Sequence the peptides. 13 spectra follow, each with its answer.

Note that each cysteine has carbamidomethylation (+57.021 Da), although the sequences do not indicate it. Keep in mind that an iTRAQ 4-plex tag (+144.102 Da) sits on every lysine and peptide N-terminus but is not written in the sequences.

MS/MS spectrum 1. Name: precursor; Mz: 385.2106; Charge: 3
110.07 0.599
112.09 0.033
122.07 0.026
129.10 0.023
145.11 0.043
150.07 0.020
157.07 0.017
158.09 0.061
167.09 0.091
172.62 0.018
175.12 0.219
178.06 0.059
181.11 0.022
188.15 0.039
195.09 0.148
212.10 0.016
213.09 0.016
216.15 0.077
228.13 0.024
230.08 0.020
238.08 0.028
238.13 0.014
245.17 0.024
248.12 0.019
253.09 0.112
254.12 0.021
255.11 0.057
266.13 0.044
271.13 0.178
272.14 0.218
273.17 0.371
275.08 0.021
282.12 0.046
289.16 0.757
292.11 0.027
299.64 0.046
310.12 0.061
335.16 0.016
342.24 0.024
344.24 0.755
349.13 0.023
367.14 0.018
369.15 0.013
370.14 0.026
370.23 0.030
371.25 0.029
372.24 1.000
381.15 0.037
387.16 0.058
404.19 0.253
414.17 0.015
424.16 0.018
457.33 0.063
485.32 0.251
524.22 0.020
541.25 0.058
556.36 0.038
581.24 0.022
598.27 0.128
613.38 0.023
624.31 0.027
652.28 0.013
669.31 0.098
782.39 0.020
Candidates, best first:
* AGVLAGHDNR	very high
Modifications: only the fixed ones; Molecular formula: C45[13C]3H80N17[15N]O15; Monoisotopic mass: 1152.6122 Da; Cleavages seen: 9 of 9; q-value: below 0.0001
Fragment matches: 175.12 y1; 289.16 y2; 404.19 y3; 541.25 y4; 271.13 y4 2+; 598.27 y5; 299.64 y5 2+; 669.31 y6; 335.16 y6 2+; 782.39 y7; 216.15 b1; 273.17 b2; 372.24 b3; 485.32 b4; 556.36 b5; 613.38 b6; 158.09 y1-NH3; 272.14 y2-NH3; 387.16 y3-NH3; 524.22 y4-NH3; 581.24 y5-NH3; 652.28 y6-NH3; 188.15 a1; 245.17 a2; 344.24 a3; 457.33 a4; 167.09 int(GH-CO); 195.09 int(GH); 230.08 int(DN); 253.09 int(HD); 266.13 int(AGH); 310.12 int(GHD); 367.14 int(HDN); 381.15 int(AGHD); 424.16 int(GHDN); 110.07 immonium H; 112.09 immonium R-NH3; 145.11 whole tag

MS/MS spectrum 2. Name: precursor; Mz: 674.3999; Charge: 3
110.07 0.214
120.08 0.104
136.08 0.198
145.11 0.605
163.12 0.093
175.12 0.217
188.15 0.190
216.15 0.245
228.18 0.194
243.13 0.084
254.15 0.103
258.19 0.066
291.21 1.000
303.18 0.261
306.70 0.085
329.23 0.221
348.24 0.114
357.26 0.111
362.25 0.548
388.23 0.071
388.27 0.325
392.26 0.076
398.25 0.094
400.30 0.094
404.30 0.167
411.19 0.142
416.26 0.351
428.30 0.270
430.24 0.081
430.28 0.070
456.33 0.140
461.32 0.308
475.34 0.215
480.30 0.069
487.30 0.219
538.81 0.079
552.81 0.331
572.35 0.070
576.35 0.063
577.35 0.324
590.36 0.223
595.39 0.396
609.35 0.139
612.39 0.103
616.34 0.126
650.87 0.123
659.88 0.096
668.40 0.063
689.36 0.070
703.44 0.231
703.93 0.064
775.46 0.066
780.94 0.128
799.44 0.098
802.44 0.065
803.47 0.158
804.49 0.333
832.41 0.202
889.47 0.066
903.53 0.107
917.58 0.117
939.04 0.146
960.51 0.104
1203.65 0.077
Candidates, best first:
* ASLAETDKITLEVAK	very high
Modifications: only the fixed ones; Molecular formula: C81[13C]9H157N20[15N]3O28; Monoisotopic mass: 2020.1781 Da; Cleavages seen: 13 of 14; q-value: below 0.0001; Source protein: V-type proton ATPase catalytic subunit A (Atp6v1a, P50516)
Fragment matches: 291.21 y1; 362.25 y2; 461.32 y3; 590.36 y4; 703.44 y5; 804.49 y6; 917.58 y7; 595.39 y8 2+; 803.47 y12 2+; 903.53 y14 2+; 216.15 b1; 303.18 b2; 416.26 b3; 487.30 b4; 616.34 b5; 832.41 b7; 552.81 b8 2+; 609.35 b9 2+; 659.88 b10 2+; 780.94 b12 2+; 572.35 y4-H2O; 398.25 b3-H2O; 650.87 b10-H2O 2+; 188.15 a1; 388.27 a3; 668.40 parent-H2O 3+; 243.13 int(LE); 388.23 int(DK); 145.11 whole tag

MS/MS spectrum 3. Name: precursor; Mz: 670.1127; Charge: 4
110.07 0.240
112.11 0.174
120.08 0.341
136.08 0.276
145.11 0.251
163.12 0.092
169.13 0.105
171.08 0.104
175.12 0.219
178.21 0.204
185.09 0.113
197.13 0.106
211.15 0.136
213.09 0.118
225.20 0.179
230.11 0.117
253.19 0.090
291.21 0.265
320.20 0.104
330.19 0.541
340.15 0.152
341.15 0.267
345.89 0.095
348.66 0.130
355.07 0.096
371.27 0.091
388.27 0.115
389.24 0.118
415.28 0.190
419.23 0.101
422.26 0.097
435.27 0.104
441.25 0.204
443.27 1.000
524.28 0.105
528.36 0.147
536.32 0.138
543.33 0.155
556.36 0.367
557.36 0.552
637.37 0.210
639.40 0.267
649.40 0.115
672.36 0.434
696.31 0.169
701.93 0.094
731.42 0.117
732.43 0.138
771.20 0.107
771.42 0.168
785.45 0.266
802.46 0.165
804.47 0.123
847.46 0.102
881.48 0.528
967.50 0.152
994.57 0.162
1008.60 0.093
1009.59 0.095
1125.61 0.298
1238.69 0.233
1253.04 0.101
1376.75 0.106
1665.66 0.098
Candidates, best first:
* GGALLTSPSGPGYHIMLPFITTFR	high
Modifications: only the fixed ones; Molecular formula: C122[13C]3H193N30[15N]O32S; Monoisotopic mass: 2676.4220 Da; Cleavages seen: 11 of 23; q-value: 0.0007; Source protein: Erlin-1 (Erlin1, Q91X78)
Fragment matches: 175.12 y1; 524.28 y4; 637.37 y5; 881.48 y7; 441.25 y7 2+; 994.57 y8; 1125.61 y9; 1238.69 y10; 967.50 y17 2+; 330.19 b3; 443.27 b4; 556.36 b5; 639.40 b6-H2O; 415.28 a4; 528.36 a5; 185.09 int(SP); 211.15 int(LP); 110.07 immonium H; 120.08 immonium F; 136.08 immonium Y; 145.11 whole tag

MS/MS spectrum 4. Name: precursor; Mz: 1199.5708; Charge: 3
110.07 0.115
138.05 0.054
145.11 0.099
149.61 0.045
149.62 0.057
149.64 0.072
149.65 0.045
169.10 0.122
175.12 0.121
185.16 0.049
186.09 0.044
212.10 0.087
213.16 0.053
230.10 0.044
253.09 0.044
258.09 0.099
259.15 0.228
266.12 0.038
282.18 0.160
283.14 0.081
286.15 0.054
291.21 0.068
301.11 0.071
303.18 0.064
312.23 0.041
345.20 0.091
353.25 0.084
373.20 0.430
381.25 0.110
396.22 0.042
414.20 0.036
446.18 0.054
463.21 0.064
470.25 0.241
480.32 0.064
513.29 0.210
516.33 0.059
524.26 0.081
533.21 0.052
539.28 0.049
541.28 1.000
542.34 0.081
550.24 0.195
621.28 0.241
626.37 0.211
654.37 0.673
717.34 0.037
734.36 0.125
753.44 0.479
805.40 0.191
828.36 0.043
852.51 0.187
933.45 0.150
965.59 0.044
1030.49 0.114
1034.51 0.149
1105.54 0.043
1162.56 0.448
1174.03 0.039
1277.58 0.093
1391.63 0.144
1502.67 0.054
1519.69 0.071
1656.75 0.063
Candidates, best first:
* NNPAIVVIGNNGQINYDHQNDGATQALASCQR	high
Modifications: only the fixed ones; Molecular formula: C146[13C]3H238N49[15N]O52S; Monoisotopic mass: 3595.7308 Da; Cleavages seen: 24 of 31; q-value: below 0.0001; Source protein: Protein ERGIC-53 (Lman1, Q9D0F3)
Fragment matches: 175.12 y1; 303.18 y2; 463.21 y3; 550.24 y4; 621.28 y5; 734.36 y6; 805.40 y7; 933.45 y8; 1034.51 y9; 1105.54 y10; 1162.56 y11; 1277.58 y12; 1391.63 y13; 1519.69 y14; 1656.75 y15; 1174.03 y21 2+; 259.15 b1; 373.20 b2; 470.25 b3; 541.28 b4; 654.37 b5; 753.44 b6; 852.51 b7; 965.59 b8; 286.15 y2-NH3; 446.18 y3-NH3; 533.21 y4-NH3; 717.34 y6-NH3; 1502.67 y14-NH3; 524.26 b4-NH3; 345.20 a2; 513.29 a4; 626.37 a5; 169.10 int(PA); 185.16 int(IV-CO); 186.09 int(GQ); 212.10 int(NP); 213.16 int(IV); 253.09 int(DH); 266.12 int(HQ); 282.18 int(PAI); 283.14 int(NPA); 312.23 int(IVV); 381.25 int(PAIV); 396.22 int(NPAI); 480.32 int(PAIVV); 110.07 immonium H; 145.11 whole tag

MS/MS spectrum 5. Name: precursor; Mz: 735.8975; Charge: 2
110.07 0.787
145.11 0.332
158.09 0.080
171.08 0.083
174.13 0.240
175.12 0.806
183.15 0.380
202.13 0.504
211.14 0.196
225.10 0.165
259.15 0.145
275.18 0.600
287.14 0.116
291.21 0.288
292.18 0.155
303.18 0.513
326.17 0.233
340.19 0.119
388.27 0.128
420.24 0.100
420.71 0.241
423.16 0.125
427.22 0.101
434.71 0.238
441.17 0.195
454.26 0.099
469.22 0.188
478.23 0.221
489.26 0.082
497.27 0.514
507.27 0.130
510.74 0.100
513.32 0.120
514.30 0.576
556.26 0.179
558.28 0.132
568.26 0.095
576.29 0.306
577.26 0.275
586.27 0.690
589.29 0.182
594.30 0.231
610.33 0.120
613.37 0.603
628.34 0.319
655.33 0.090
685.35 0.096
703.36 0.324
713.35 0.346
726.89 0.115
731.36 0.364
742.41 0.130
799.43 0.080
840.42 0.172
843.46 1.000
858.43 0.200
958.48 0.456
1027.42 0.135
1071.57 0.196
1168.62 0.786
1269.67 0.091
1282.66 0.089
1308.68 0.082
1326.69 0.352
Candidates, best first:
* GTPLDTEVPLER	very high
Modifications: only the fixed ones; Molecular formula: C61[13C]3H107N16[15N]O22; Monoisotopic mass: 1469.7848 Da; Cleavages seen: 9 of 11; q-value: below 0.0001
Fragment matches: 175.12 y1; 514.30 y4; 613.37 y5; 742.41 y6; 843.46 y7; 958.48 y8; 1071.57 y9; 1168.62 y10; 1269.67 y11; 202.13 b1; 303.18 b2; 513.32 b4; 628.34 b5; 858.43 b7; 158.09 y1-NH3; 287.14 y2-NH3; 497.27 y4-NH3; 610.33 b5-H2O; 840.42 b7-H2O; 174.13 a1; 275.18 a2; 726.89 parent-H2O 2+; 183.15 int(PL-CO); 211.14 int(PL); 326.17 int(PLD); 340.19 int(PLE); 427.22 int(TPLD); 556.26 int(PLDTE); 655.33 int(PLDTEV); 145.11 whole tag

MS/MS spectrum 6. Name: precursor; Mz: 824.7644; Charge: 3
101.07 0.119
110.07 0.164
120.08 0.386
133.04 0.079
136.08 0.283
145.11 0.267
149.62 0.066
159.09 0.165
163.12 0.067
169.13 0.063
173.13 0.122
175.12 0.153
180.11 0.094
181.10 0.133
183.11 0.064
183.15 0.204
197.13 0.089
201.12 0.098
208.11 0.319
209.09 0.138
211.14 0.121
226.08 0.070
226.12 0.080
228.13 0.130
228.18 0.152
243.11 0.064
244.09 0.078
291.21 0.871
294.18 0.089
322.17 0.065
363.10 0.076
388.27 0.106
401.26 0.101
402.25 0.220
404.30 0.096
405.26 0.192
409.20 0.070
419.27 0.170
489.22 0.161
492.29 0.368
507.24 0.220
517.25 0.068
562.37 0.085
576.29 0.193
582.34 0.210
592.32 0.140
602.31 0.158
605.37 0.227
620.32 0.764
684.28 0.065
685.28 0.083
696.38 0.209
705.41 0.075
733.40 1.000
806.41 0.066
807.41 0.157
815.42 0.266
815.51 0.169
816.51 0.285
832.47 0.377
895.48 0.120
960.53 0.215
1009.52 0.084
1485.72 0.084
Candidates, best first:
* TCTLLVQLFDQNAQNYQK	very high
Modifications: only the fixed ones; Molecular formula: C103[13C]6H174N28[15N]2O33S; Monoisotopic mass: 2471.2722 Da; Cleavages seen: 11 of 17; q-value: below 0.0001; Source protein: Ran-binding protein 17 (Ranbp17, Q99NF8)
Fragment matches: 291.21 y1; 419.27 y2; 582.34 y3; 696.38 y4; 895.48 y6; 1009.52 y7; 507.24 b3; 620.32 b4; 733.40 b5; 832.47 b6; 960.53 b7; 401.26 y2-H2O; 402.25 y2-NH3; 807.41 y5-NH3; 489.22 b3-H2O; 602.31 b4-H2O; 592.32 a4; 705.41 a5; 228.13 int(VQ); 243.11 int(QN); 244.09 int(DQ); 101.07 immonium Q; 120.08 immonium F; 133.04 immonium C(cam); 136.08 immonium Y; 145.11 whole tag

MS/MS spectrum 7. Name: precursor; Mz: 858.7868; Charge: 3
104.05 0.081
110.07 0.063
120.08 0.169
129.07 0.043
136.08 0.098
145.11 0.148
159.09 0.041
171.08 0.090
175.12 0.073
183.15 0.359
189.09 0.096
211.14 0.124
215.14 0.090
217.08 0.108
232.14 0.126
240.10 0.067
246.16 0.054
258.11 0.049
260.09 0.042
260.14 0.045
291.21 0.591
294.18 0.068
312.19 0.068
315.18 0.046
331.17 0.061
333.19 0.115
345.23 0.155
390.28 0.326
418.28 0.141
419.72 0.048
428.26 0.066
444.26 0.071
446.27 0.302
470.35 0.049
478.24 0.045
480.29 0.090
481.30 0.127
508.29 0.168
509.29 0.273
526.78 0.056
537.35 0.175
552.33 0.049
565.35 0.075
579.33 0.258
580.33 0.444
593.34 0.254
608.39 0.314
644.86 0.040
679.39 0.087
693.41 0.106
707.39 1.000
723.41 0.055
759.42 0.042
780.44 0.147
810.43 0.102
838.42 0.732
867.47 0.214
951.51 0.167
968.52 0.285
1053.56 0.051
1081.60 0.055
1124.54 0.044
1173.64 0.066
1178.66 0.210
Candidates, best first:
* TSIFNMLTSEQPITSGDAFVK	very high
Modifications: only the fixed ones; Molecular formula: C109[13C]6H184N26[15N]2O36S; Monoisotopic mass: 2573.3291 Da; Cleavages seen: 17 of 20; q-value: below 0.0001; Source protein: ATP-binding cassette sub-family A member 17 (Abca17, E9PX95)
Fragment matches: 291.21 y1; 390.28 y2; 537.35 y3; 608.39 y4; 723.41 y5; 780.44 y6; 867.47 y7; 968.52 y8; 1081.60 y9; 1178.66 y10; 246.16 b1; 333.19 b2; 446.27 b3; 593.34 b4; 707.39 b5; 838.42 b6; 951.51 b7; 644.86 y11-H2O 2+; 315.18 b2-H2O; 428.26 b3-H2O; 418.28 a3; 565.35 a4; 679.39 a5; 810.43 a6; 171.08 int(TS-H2O); 183.15 int(PI-CO); 189.09 int(TS); 211.14 int(PI); 215.14 int(LT); 217.08 int(SE); 240.10 int(EQ-H2O); 258.11 int(EQ); 260.09 int(SGD); 294.18 int(PIT-H2O); 312.19 int(PIT); 104.05 immonium M; 120.08 immonium F; 145.11 whole tag

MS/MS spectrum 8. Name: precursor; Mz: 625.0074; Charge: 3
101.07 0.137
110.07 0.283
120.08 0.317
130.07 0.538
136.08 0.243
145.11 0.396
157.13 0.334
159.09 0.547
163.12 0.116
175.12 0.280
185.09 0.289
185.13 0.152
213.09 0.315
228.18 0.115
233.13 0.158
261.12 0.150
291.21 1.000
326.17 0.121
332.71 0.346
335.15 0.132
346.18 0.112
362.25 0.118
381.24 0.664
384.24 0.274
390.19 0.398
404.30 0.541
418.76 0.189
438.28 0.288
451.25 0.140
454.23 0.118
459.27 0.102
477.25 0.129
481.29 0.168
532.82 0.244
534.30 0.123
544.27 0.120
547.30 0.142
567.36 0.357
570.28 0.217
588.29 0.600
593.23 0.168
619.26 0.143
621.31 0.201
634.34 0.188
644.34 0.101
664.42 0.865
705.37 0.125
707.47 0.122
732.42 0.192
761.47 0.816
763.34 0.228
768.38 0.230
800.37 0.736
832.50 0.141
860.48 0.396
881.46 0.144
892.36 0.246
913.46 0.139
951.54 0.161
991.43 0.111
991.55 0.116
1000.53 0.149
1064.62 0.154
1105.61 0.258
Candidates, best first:
* MNPTPDLQAPPYLK	very high
Modifications: only the fixed ones; Molecular formula: C80[13C]6H137N19[15N]2O23S; Monoisotopic mass: 1872.0059 Da; Cleavages seen: 10 of 13; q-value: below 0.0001; Source protein: EF-hand domain-containing family member C2 (Efhc2, Q9D485)
Fragment matches: 291.21 y1; 404.30 y2; 567.36 y3; 664.42 y4; 332.71 y4 2+; 761.47 y5; 381.24 y5 2+; 832.50 y6; 390.19 b2; 588.29 b4; 800.37 b6; 913.46 b7; 570.28 b4-H2O; 185.09 int(PD-CO); 213.09 int(PD); 233.13 int(PY-CO); 261.12 int(PY); 326.17 int(PDL); 454.23 int(PDLQ); 101.07 immonium Q; 136.08 immonium Y; 145.11 whole tag

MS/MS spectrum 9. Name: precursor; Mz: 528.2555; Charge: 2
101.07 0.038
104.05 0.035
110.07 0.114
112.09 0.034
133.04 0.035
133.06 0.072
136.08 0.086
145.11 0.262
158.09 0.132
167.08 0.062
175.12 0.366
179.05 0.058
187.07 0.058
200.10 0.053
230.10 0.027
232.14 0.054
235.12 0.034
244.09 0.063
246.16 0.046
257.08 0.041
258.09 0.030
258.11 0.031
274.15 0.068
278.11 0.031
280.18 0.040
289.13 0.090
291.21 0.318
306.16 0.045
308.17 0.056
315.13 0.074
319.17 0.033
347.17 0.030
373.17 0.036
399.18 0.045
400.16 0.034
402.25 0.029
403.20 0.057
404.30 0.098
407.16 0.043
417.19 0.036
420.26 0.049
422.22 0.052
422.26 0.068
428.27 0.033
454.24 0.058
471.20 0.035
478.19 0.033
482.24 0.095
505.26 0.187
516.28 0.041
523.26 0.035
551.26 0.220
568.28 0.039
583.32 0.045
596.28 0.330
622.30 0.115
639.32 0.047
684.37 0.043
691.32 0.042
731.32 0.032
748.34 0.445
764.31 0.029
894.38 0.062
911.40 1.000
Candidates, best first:
* YGGEAQMR	very high
Modifications: only the fixed ones; Molecular formula: C41[13C]3H70N13[15N]O14S; Monoisotopic mass: 1054.4988 Da; Cleavages seen: 7 of 7; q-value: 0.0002; Source protein: Nuclear pore complex protein Nup155 (Nup155, Q99P88)
Fragment matches: 175.12 y1; 306.16 y2; 505.26 y4; 691.32 y6; 748.34 y7; 308.17 b1; 422.22 b3; 551.26 b4; 622.30 b5; 158.09 y1-NH3; 289.13 y2-NH3; 417.19 y3-NH3; 731.32 y7-NH3; 280.18 a1; 523.26 a4; 244.09 int(GGE); 258.11 int(GEA); 315.13 int(GGEA); 101.07 immonium Q; 104.05 immonium M; 112.09 immonium R-NH3; 136.08 immonium Y; 145.11 whole tag

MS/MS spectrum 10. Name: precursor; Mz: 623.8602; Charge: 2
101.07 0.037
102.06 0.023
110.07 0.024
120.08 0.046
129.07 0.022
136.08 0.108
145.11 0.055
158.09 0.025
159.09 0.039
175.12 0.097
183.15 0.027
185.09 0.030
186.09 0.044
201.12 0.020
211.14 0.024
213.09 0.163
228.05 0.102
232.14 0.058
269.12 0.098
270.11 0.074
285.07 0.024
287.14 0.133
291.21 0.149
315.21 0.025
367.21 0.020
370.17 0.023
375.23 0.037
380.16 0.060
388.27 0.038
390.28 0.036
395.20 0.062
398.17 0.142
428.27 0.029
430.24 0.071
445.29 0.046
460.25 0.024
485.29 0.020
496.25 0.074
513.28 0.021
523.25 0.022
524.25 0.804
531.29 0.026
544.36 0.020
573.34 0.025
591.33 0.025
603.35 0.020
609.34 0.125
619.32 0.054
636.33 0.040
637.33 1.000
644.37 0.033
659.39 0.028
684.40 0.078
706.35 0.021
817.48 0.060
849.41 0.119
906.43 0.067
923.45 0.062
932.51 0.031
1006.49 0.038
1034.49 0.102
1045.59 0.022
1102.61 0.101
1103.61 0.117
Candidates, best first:
* GLDTLVESIR	high
Modifications: only the fixed ones; Molecular formula: C51[13C]3H95N14[15N]O18; Monoisotopic mass: 1245.7051 Da; Cleavages seen: 7 of 9; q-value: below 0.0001; Source protein: B-cell lymphoma/leukemia 10 (Bcl10, Q9Z0H7)
Fragment matches: 175.12 y1; 375.23 y3; 603.35 y5; 817.48 y7; 932.51 y8; 1045.59 y9; 315.21 b2; 430.24 b3; 531.29 b4; 644.37 b5; 158.09 y1-NH3; 513.28 b4-H2O; 102.06 immonium E; 145.11 whole tag

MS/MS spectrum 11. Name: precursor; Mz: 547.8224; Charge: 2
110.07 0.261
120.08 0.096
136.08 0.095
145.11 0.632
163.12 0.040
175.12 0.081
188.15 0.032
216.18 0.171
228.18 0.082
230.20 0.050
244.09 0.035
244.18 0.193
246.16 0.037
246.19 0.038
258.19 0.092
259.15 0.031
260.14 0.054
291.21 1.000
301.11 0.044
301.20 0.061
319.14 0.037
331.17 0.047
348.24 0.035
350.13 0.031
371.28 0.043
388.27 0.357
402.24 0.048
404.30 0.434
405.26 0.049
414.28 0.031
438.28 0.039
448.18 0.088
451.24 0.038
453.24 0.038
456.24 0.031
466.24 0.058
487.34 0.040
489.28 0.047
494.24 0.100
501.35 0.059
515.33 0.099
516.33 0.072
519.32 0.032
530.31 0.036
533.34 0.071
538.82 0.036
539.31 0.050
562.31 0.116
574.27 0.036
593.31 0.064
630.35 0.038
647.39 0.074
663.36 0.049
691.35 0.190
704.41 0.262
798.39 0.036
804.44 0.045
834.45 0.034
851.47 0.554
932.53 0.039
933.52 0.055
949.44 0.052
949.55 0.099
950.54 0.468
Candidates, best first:
* VFGNEIK	high
Modifications: only the fixed ones; Molecular formula: C45[13C]6H83N11[15N]2O13; Monoisotopic mass: 1093.6375 Da; Cleavages seen: 6 of 6; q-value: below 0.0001; Source protein: Nucleolin (Ncl, P09405)
Fragment matches: 291.21 y1; 404.30 y2; 533.34 y3; 647.39 y4; 704.41 y5; 851.47 y6; 244.18 b1; 562.31 b4; 691.35 b5; 804.44 b6; 515.33 y3-H2O; 630.35 y4-NH3; 834.45 y6-NH3; 216.18 a1; 663.36 a5; 538.82 parent-H2O 2+; 539.31 parent-NH3 2+; 244.09 int(NE); 301.11 int(GNE); 319.14 int(FGN); 448.18 int(FGNE); 120.08 immonium F; 145.11 whole tag

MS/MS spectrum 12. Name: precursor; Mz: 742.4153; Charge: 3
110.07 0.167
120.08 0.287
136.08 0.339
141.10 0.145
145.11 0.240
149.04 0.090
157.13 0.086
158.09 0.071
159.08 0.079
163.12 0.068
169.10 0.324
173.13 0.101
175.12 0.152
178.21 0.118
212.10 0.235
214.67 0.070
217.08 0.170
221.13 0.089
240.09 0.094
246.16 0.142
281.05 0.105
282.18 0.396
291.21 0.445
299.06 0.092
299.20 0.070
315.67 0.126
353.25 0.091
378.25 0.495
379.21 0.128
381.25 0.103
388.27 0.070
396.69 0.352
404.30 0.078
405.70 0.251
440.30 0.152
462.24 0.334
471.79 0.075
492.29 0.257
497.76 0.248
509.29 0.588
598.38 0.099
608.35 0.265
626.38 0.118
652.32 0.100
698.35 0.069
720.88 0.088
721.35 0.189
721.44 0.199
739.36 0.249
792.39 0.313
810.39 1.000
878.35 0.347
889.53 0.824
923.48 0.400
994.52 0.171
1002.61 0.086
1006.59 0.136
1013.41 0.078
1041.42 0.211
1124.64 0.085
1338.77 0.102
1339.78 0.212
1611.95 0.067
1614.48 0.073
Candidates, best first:
* YAICSALAASALPALVMSK	very high
Modifications: only the fixed ones; Molecular formula: C94[13C]6H169N23[15N]2O27S2; Monoisotopic mass: 2224.2203 Da; Cleavages seen: 14 of 18; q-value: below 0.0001; Source protein: Large ribosomal subunit protein uL4 (Rpl4, Q9D8E6)
Fragment matches: 291.21 y1; 378.25 y2; 509.29 y3; 608.35 y4; 721.44 y5; 889.53 y7; 1002.61 y8; 379.21 b2; 492.29 b3; 652.32 b4; 739.36 b5; 810.39 b6; 923.48 b7; 994.52 b8; 721.35 b5-H2O; 792.39 b6-H2O; 141.10 int(PA-CO); 159.08 int(SA); 169.10 int(PA); 282.18 int(ALP); 381.25 int(PALV); 136.08 immonium Y; 145.11 whole tag

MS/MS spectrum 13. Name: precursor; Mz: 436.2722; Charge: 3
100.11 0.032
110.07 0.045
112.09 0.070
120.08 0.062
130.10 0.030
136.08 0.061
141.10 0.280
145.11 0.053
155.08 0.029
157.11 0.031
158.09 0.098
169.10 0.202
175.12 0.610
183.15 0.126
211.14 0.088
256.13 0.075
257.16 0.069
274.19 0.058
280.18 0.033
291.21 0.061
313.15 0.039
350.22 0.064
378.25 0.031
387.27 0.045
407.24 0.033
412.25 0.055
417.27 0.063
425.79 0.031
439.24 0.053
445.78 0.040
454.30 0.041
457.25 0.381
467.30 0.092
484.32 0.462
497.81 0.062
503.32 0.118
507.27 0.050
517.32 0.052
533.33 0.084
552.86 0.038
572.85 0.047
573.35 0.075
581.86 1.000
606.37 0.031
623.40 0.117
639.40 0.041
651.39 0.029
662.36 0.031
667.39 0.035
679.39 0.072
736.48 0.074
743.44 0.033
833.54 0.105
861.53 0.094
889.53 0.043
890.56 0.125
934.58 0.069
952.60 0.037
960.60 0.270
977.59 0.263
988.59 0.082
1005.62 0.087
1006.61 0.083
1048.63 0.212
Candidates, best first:
* PASGPIRPIVR	high
Modifications: only the fixed ones; Molecular formula: C56[13C]3H103N18[15N]O14; Monoisotopic mass: 1305.8003 Da; Cleavages seen: 9 of 10
Fragment matches: 175.12 y1; 274.19 y2; 387.27 y3; 484.32 y4; 425.79 y7 2+; 454.30 y8 2+; 497.81 y9 2+; 533.33 y10 2+; 457.25 b4; 667.39 b6; 412.25 b7 2+; 517.32 b9 2+; 157.11 y1-H2O; 158.09 y1-NH3; 257.16 y2-NH3; 467.30 y4-NH3; 623.40 y5-NH3; 736.48 y6-NH3; 833.54 y7-NH3; 417.27 y7-NH3 2+; 890.56 y8-NH3; 445.78 y8-NH3 2+; 977.59 y9-NH3; 1048.63 y10-NH3; 439.24 b4-H2O; 639.40 a6; 155.08 int(GP); 183.15 int(PI-CO); 211.14 int(PI); 313.15 int(ASGP); 112.09 immonium R-NH3; 145.11 whole tag

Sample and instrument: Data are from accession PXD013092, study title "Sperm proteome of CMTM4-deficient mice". In terms of species, the sample is from Mus musculus. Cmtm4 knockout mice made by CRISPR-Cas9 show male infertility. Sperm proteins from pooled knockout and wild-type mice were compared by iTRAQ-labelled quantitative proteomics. Digested with trypsin. These spectra were measured on Q Exactive.